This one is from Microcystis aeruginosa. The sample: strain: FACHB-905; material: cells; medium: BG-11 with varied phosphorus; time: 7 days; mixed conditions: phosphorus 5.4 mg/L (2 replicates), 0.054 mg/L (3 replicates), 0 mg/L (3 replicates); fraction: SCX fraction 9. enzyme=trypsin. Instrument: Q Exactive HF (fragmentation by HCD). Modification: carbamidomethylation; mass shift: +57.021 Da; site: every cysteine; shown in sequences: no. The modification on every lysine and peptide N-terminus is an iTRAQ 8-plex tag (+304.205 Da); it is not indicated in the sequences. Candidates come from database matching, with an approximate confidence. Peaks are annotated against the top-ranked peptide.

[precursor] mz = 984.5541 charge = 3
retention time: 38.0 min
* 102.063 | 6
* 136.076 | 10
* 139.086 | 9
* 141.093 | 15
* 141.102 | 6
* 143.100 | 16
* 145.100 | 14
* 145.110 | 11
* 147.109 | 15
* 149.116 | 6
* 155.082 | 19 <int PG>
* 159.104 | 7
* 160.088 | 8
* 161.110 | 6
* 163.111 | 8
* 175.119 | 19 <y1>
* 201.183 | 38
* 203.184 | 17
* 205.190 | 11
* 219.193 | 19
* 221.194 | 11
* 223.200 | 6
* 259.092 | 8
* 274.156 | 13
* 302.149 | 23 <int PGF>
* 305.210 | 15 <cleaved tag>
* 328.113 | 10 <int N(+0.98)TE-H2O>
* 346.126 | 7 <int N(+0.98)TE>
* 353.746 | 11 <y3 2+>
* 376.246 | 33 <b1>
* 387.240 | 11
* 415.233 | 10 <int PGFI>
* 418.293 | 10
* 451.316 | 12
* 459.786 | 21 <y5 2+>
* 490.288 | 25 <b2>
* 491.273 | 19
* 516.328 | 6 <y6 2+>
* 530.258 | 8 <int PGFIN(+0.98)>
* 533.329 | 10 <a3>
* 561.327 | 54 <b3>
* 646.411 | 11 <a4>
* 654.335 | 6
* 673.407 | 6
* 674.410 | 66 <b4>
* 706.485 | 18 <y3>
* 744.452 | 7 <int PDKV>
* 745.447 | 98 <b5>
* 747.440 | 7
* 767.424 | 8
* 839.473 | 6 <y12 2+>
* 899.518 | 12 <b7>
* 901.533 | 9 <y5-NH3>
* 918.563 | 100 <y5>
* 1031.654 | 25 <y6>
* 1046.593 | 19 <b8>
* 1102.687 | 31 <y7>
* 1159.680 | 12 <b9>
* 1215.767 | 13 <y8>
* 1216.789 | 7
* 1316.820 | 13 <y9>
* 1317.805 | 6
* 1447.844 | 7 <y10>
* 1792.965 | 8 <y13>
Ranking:
1) ANAIAPGFIN(+0.98)TEMTLAIPDKVR | medium
2) ANAIAPGFINTEMTLAIPDKVR isolated at M+1 | very low
Source protein: PHA-specific acetoacetyl-CoA reductase (phaB, B0JWU0)
Taxon: Microcystis aeruginosa
Precursor neutral mass: 2950.640 Da